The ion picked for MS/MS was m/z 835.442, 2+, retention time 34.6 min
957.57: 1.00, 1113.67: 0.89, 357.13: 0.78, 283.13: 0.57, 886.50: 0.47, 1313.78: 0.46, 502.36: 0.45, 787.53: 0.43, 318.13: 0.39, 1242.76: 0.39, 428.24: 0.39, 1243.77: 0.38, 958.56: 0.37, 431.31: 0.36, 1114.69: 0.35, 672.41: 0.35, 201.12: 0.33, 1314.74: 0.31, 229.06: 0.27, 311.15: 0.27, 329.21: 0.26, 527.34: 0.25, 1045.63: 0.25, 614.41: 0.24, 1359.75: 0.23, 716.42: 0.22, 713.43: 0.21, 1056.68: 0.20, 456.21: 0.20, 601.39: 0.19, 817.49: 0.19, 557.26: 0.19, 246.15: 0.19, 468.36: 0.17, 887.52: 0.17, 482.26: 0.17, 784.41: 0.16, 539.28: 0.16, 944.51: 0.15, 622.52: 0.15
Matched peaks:
- y3 +GNK, 318.13
- y4 +I, 431.31
- y5 +A, 502.36
- y6 +V, 601.39
- y7 +A, 672.41
- y8 +D, 787.53
- y9 +V, 886.50
- y10 +A, 957.57
- y11 +V, 1056.68
- y12 +G, 1113.67
- y13 +E, 1242.76
- y14 +A, 1313.78
- b2 +DL, 229.06
- b3 +Q, 357.13
- b4 +A, 428.24
- b5 +E, 557.26
- b6 +G, 614.41
- b7 +V, 713.43
- b8 +A, 784.41
- b5-18, 539.28
- a2, 201.12
- a3, 329.21
- y9+i, 887.52
- y10+i, 958.56
- y12+i, 1114.69
- y13+i, 1243.77
- y14+i, 1314.74
Candidate: DLQAEGVAVDAVAIGNK
Confidence: confident, 99%
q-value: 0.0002
Observed mass: 1668.869 Da

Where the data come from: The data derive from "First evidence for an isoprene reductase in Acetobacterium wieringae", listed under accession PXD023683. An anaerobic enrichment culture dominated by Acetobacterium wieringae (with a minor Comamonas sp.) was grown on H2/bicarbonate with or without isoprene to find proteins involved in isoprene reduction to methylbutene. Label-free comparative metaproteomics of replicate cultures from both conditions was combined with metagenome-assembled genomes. Conditions of this sample: organism: enrichment culture (Acetobacterium wieringae and Comamonas sp.); material: cells; medium: H2/bicarbonate minimal medium; treatment: no isoprene; time: 10 days. The protein sample was treated with trypsin for digestion. These are HCD spectra acquired on Orbitrap Fusion Lumos. Fragment m/z values are accurate only to about 0.5.